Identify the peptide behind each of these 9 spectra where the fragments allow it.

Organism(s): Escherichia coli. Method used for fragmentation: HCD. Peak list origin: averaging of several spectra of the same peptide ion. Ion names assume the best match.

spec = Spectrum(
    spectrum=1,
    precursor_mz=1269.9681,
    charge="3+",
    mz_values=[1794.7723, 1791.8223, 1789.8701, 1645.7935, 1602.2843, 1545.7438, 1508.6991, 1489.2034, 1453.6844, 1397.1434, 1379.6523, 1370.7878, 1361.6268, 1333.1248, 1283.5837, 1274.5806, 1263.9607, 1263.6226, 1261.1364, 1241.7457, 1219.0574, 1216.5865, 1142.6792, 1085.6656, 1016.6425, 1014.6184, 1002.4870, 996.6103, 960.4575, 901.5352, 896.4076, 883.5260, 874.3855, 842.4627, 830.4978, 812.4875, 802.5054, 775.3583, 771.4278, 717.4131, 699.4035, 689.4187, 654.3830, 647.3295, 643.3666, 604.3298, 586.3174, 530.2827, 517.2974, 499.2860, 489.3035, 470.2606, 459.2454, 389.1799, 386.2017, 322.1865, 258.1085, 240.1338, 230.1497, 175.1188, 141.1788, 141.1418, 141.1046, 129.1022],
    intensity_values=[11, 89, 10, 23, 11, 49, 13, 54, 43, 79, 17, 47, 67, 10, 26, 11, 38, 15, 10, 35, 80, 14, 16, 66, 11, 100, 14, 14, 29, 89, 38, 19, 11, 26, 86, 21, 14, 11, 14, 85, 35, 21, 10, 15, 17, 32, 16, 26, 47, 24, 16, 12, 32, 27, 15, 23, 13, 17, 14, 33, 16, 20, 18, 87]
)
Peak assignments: [(175.1188, "y1+ +R"), (322.1865, "y2+ +F"), (459.2454, "y3+ +H"), (530.2827, "y4+ +A"), (643.3666, "y5+ +L"), (771.4278, "y6+ +Q"), (842.4627, "y7+ +A"), (1216.5865, "y10+ +MNE"), (1379.6523, "y11+ +Y"), (1508.6991, "y12+ +E"), (1791.8223, "y15+ +PGE"), (896.4076, "y15++"), (960.4575, "y16++ +K"), (1789.8701, "y32++"), (230.1497, "b2+ +KT"), (517.2974, "b5+ +SSL"), (604.3298, "b6+ +S"), (717.4131, "b7+ +I"), (830.4978, "b8+ +L"), (901.5352, "b9+ +A"), (1014.6184, "b10+ +I"), (1085.6656, "b11+ +A"), (1142.6792, "b12+ +G"), (1241.7457, "b13+ +V"), (1370.7878, "b14+ +E"), (499.2860, "b5-H2O+"), (586.3174, "b6-H2O+"), (699.4035, "b7-H2O+"), (812.4875, "b8-H2O+"), (883.5260, "b9-H2O+"), (996.6103, "b10-H2O+"), (489.3035, "a5+"), (689.4187, "a7+"), (802.5054, "a8+"), (1263.9607, "parent-H2O+++")]
First choice: KTSSLSILAIAGVEPYQ(deam)EKPGEEYMNEAQLAHFR (prob. 99%)
Organism: Escherichia coli

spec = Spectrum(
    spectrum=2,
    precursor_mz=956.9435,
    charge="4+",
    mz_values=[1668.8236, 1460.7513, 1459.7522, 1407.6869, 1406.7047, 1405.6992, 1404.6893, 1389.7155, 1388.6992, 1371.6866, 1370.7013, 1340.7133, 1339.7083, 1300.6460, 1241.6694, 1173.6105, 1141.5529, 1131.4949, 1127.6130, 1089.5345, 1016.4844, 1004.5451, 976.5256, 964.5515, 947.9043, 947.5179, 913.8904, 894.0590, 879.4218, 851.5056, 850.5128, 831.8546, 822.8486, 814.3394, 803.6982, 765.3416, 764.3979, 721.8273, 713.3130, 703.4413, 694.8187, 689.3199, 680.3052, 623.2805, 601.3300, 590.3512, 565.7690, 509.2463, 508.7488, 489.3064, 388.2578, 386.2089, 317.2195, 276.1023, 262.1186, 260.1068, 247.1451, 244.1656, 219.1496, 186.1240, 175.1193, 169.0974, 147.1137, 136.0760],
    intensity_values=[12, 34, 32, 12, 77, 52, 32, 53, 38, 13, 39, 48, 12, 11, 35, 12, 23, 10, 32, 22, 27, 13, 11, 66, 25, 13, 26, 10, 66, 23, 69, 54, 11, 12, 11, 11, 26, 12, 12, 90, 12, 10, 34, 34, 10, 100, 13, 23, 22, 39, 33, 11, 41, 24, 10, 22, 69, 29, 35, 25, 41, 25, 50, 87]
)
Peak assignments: [(147.1137, "y1+ +K"), (317.2195, "y3+ +GL"), (388.2578, "y4+ +A"), (489.3064, "y5+ +T"), (590.3512, "y6+ +T"), (703.4413, "y7+ +I"), (850.5128, "y8+ +F"), (964.5515, "y9+ +N"), (1127.6130, "y10+ +Y"), (1371.6866, "y12+ +EN(deam)"), (186.1240, "b2+ +KG"), (601.3300, "b6+"), (764.3979, "b7+ +Y"), (879.4218, "b8+ +D"), (1016.4844, "b9+ +H"), (508.7488, "b9++"), (565.7690, "b10++ +N"), (623.2805, "b11++ +D"), (680.3052, "b12++ +N"), (831.8546, "b15++ +TSD"), (947.5179, "y9-NH3+"), (169.0974, "b2-NH3+"), (721.8273, "b13-H2O++"), (765.3416, "b14-H2O++"), (822.8486, "b15-H2O++"), (947.9043, "b17-H2O++"), (262.1186, "int. NF"), (136.0760, "imm Y"), (509.2463, "b9++ iso1"), (851.5056, "y8+ iso1")]
First choice: KGNTSLYDHNDNTSDYSKN(deam)GAGIEN(deam)YNFITTAGLK (prob. 65%); else KGNTSLYDHNDN(deam)TSDYSKN(deam)GAGIENYNFITTAGLK (prob. 30%)
The fragments leave the site open.

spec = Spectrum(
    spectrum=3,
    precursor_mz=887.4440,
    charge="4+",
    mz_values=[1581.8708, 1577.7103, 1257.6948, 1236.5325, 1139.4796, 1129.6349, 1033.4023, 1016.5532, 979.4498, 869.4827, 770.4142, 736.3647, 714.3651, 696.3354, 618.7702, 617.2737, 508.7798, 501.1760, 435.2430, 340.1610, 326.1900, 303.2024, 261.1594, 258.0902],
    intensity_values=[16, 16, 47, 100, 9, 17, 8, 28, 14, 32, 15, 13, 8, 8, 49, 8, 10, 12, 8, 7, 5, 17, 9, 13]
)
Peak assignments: [(303.2024, "y3+ +VGK"), (736.3647, "y7+"), (979.4498, "y9+ +NE"), (1139.4796, "y10+ +C(cam)"), (1236.5325, "y11+ +P"), (618.7702, "y11++"), (1577.7103, "y14+ +PMI"), (770.4142, "b7+"), (869.4827, "b8+ +V"), (435.2430, "b8++"), (1016.5532, "b9+ +F"), (508.7798, "b9++"), (1129.6349, "b10+ +L"), (1257.6948, "b11+ +Q"), (1581.8708, "b14+ +PLN"), (258.0902, "int. PC(cam)"), (261.1594, "int. FL"), (340.1610, "int. NPQ"), (501.1760, "int. PC(cam)NE"), (617.2737, "int. PQYPM")]
First choice: LIRDSGQVFLQPLNPQYPMIPC(cam)NESC(cam)SVVGK (prob. 90%)

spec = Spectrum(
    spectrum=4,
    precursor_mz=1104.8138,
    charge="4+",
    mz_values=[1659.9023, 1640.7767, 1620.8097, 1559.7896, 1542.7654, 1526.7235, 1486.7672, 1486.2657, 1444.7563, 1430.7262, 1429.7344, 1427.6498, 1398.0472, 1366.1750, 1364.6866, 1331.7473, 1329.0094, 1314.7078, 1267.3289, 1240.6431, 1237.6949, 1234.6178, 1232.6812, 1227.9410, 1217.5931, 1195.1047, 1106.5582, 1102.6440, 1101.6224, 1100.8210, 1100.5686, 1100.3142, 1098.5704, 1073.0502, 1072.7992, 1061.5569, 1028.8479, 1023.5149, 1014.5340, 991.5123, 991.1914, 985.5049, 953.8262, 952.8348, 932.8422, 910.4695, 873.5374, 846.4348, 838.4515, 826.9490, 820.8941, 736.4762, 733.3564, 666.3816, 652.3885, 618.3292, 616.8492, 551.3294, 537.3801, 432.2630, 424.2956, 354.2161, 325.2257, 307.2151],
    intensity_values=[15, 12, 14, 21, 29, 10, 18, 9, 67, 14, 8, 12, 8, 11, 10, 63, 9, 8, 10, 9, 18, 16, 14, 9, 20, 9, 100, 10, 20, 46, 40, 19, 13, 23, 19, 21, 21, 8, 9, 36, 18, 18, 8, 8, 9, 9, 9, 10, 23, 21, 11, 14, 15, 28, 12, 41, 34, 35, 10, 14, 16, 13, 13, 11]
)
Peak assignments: [(432.2630, "y3+ +WVK"), (618.3292, "y5+ +GE"), (733.3564, "y6+ +D"), (846.4348, "y7+ +I"), (1106.5582, "y9+ +PY"), (1234.6178, "y10+ +Q"), (1444.7563, "y12+ +PI"), (1559.7896, "y13+ +D"), (1364.6866, "y35+++"), (1072.7992, "y37++++ +PV"), (325.2257, "b3+ +KPV"), (424.2956, "b4+ +V"), (537.3801, "b5+ +L"), (736.4762, "b7+ +QA"), (873.5374, "b8+ +H"), (551.3294, "b10++ +LD"), (1232.6812, "b11+ +M"), (616.8492, "b11++"), (1331.7473, "b12+ +V"), (666.3816, "b12++"), (910.4695, "b24+++"), (1486.7672, "b26++ +KD"), (991.5123, "b26+++"), (1061.5569, "b28+++ +PI"), (1329.0094, "b35+++"), (1217.5931, "y10-NH3+"), (1542.7654, "y13-NH3+"), (307.2151, "b3-H2O+"), (1100.3142, "parent-H2O++++"), (1100.5686, "parent-NH3++++"), (354.2161, "int. PQK"), (1073.0502, "y37++++ iso1"), (1100.8210, "parent-NH3++++ iso1")]
First choice: KPVVLQAHLDMVPQKN(deam)NDTVHDFTKDPIQPYIDGEWVK (prob. 50%); else KPVVLQAHLDMVPQKNN(deam)DTVHDFTKDPIQPYIDGEWVK (prob. 45%)
The fragments leave the site open.
Organism: Escherichia coli

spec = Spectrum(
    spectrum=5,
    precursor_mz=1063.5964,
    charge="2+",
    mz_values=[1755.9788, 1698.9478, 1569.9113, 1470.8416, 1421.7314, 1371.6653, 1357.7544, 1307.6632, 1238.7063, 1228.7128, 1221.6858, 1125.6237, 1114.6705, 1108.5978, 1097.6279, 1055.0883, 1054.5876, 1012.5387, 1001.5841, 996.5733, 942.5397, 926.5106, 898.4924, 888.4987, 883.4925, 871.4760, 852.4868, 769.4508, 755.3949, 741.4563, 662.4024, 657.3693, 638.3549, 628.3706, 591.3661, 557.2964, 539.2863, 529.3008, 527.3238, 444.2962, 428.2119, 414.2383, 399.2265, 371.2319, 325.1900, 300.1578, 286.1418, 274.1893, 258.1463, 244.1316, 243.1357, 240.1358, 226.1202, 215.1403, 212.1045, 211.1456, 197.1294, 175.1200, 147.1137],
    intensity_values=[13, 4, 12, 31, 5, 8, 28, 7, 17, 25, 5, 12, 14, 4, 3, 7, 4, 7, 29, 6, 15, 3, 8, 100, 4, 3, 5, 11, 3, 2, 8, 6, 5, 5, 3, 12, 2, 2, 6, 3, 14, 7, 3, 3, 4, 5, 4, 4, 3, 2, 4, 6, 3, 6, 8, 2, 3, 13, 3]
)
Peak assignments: [(175.1200, "y1+ +R"), (274.1893, "y2+ +V"), (444.2962, "y4+ +AV"), (591.3661, "y5+ +F"), (662.4024, "y6+ +A"), (888.4987, "y8+ +PE"), (1001.5841, "y9+ +I"), (1114.6705, "y10+ +L"), (1228.7128, "y11+ +N"), (1357.7544, "y12+ +E"), (1470.8416, "y13+ +L"), (1569.9113, "y14+ +V"), (1698.9478, "y15+ +E"), (1755.9788, "y16+ +G"), (942.5397, "y17++ +K"), (243.1357, "b2+ +LE"), (371.2319, "b3+ +K"), (557.2964, "b5+ +GE"), (769.4508, "b7+ +VL"), (898.4924, "b8+ +E"), (1012.5387, "b9+ +N"), (1125.6237, "b10+ +L"), (1238.7063, "b11+ +I"), (871.4760, "y8-NH3+"), (539.2863, "b5-H2O+"), (638.3549, "b6-H2O+"), (1108.5978, "b10-NH3+"), (1221.6858, "b11-NH3+"), (215.1403, "a2+"), (529.3008, "a5+"), (741.4563, "a7+"), (1097.6279, "a10+"), (1055.0883, "parent-NH3++"), (211.1456, "int. IP"), (240.1358, "int. EK-H2O"), (258.1463, "int. EK"), (286.1418, "int. GEV"), (399.2265, "int. GEVL"), (414.2383, "int. KGEV")]
First choice: LEKGEVLENLIPEAFAVVR (prob. 99%)
Organism: Escherichia coli

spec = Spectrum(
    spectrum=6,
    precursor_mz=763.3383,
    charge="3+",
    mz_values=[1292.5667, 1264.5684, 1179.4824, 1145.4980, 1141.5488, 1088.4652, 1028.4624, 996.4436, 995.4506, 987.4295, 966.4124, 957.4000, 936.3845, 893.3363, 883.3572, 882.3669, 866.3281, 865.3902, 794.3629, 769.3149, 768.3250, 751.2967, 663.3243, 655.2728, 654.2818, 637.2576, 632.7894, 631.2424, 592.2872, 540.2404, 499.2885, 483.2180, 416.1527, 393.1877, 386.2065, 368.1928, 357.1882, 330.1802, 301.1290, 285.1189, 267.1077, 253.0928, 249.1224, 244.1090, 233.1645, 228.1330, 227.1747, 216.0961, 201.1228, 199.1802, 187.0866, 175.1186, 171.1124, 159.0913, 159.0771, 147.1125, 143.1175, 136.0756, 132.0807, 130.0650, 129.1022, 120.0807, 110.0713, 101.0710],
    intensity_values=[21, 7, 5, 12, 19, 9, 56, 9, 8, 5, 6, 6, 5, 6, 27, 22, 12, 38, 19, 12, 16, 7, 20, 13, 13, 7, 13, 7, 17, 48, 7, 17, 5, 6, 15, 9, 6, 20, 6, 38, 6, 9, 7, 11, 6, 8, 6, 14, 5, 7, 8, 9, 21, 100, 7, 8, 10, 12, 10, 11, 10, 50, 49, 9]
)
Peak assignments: [(285.1189, "y2+ +HE"), (483.2180, "y4+ +PT"), (540.2404, "y5+ +G"), (654.2818, "y6+ +N"), (768.3250, "y7+ +N"), (883.3572, "y8+ +N(deam)"), (996.4436, "y9+ +I"), (966.4124, "y17++"), (171.1124, "b2+ +LG"), (357.1882, "b3+ +W"), (987.4295, "b8+"), (1145.4980, "b10+ +TG"), (1292.5667, "b11+ +F"), (267.1077, "y2-H2O+"), (637.2576, "y6-NH3+"), (751.2967, "y7-NH3+"), (866.3281, "y8-NH3+"), (957.4000, "y17-H2O++"), (143.1175, "a2+"), (1264.5684, "a11+"), (159.0771, "int. TG"), (216.0961, "int. SQ"), (244.1090, "int. GW"), (253.0928, "int. HD"), (301.1290, "int. YH"), (393.1877, "int. GPTH"), (416.1527, "int. YHD"), (101.0710, "imm Q"), (110.0713, "imm H"), (120.0807, "imm F"), (136.0756, "imm Y"), (159.0913, "imm W")]
First choice: LGWSQYHDTGFIN(deam)NNGPTHE (prob. 55%); else LGWSQYHDTGFINNN(deam)GPTHE (prob. 30%); else LGWSQYHDTGFINN(deam)NGPTHE (prob. 10%)
The fragments leave the site open.
Organism: Escherichia coli

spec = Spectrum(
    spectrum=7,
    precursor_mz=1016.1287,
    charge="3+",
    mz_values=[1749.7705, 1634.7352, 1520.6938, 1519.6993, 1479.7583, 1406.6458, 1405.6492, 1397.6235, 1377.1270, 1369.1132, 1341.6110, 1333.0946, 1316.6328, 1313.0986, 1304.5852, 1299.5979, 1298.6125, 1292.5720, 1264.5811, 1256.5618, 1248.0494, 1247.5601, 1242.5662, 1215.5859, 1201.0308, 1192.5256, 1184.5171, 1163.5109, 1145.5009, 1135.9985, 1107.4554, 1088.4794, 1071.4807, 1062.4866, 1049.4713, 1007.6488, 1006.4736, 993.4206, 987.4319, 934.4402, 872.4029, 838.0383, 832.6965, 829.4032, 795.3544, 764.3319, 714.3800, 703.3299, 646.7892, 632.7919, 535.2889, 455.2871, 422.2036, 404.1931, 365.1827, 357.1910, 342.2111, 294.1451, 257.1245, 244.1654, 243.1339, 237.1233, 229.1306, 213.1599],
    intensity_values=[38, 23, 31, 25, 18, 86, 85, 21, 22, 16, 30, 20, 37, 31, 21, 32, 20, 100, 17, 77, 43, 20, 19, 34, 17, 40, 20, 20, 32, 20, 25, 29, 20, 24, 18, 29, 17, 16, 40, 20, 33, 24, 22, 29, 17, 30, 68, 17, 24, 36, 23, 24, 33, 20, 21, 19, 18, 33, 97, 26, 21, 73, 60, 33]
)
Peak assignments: [(237.1233, "y2+ +AF"), (294.1451, "y3+ +G"), (365.1827, "y4+ +A"), (422.2036, "y5+ +G"), (535.2889, "y6+ +L"), (1298.6125, "y13+"), (357.1910, "b3+ +LGW"), (872.4029, "b7+"), (987.4319, "b8+ +D"), (1088.4794, "b9+ +T"), (1145.5009, "b10+ +G"), (1292.5720, "b11+ +F"), (646.7892, "b11++"), (1405.6492, "b12+ +I"), (703.3299, "b12++"), (1520.6938, "b13+ +D"), (1634.7352, "b14+ +N"), (1192.5256, "b21++"), (1256.5618, "b22++ +Q"), (1313.0986, "b23++ +L"), (1341.6110, "b24++ +G"), (1377.1270, "b25++ +A"), (1248.0494, "b22-NH3++"), (1304.5852, "b23-NH3++"), (1333.0946, "b24-NH3++"), (1264.5811, "a11+"), (257.1245, "int. GAGA"), (1299.5979, "y13+ iso1"), (1406.6458, "b12+ iso1")]
First choice: LGWSQYHDTGFIDNNGPTHENQLGAGAF (prob. 99%)

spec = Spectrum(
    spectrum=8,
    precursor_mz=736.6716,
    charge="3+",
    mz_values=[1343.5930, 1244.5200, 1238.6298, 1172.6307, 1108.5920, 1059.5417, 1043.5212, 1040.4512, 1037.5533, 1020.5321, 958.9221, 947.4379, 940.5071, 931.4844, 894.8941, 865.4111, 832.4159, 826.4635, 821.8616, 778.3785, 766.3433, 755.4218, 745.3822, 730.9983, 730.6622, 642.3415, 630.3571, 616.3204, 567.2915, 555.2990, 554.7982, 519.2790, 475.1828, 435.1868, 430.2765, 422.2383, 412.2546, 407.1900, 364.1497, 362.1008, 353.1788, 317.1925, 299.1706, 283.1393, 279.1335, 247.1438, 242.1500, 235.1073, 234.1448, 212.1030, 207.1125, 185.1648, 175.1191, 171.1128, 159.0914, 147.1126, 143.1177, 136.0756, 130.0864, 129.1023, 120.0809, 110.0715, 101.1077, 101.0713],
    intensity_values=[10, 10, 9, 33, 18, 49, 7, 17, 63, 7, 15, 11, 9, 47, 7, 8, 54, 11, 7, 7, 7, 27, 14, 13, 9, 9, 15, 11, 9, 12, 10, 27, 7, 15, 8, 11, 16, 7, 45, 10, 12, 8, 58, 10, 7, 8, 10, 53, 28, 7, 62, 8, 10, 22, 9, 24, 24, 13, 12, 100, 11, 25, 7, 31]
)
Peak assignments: [(147.1126, "y1+ +K"), (234.1448, "y2+ +S"), (567.2915, "y4+ +FW"), (947.4379, "y7+ +HQD"), (1244.5200, "y10+ +CGH"), (1343.5930, "y11+ +V"), (778.3785, "y13++ +LV"), (958.9221, "y16++ +DMD"), (1040.4512, "y17++ +Y"), (407.1900, "b3+ +KYD"), (766.3433, "b6+ +MDL"), (865.4111, "b7+ +V"), (894.8941, "b15++"), (129.1023, "y1-H2O+"), (130.0864, "y1-NH3+"), (101.1077, "a1+"), (730.6622, "parent-H2O+++"), (730.9983, "parent-NH3+++"), (362.1008, "int. DMD"), (475.1828, "int. DMDL"), (101.0713, "imm Q"), (110.0715, "imm H"), (120.0809, "imm F"), (136.0756, "imm Y"), (159.0914, "imm W")]
First choice: KYDMDLVVCGHHQDFWSK (prob. 99%)
Organism: Escherichia coli

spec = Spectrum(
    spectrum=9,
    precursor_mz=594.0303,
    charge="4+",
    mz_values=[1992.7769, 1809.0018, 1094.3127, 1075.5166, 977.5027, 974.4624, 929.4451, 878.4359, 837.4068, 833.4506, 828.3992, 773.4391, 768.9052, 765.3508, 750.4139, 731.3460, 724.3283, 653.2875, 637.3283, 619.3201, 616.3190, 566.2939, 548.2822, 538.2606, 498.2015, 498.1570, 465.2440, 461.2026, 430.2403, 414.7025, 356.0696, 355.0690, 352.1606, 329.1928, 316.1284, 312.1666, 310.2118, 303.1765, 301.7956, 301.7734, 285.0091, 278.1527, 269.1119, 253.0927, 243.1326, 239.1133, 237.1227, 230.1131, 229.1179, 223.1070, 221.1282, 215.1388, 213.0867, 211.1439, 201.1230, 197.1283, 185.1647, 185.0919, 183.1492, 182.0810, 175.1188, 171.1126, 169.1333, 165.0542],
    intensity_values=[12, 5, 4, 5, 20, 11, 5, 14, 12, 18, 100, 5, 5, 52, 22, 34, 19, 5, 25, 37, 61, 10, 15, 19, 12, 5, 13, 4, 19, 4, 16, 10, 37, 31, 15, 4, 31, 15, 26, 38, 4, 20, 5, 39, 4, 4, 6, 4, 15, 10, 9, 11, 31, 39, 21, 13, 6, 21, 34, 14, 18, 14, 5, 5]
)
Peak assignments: [(175.1188, "y1+ +R"), (538.2606, "y4+ +AYE"), (653.2875, "y5+ +D"), (724.3283, "y6+ +A"), (837.4068, "y7+ +L"), (974.4624, "y8+ +H"), (1075.5166, "y9+ +T"), (229.1179, "b2+ +LD"), (201.1230, "a2+")]
First choice: LDLSYSETFNQTHLADAYER (prob. 90%)
Organism: Escherichia coli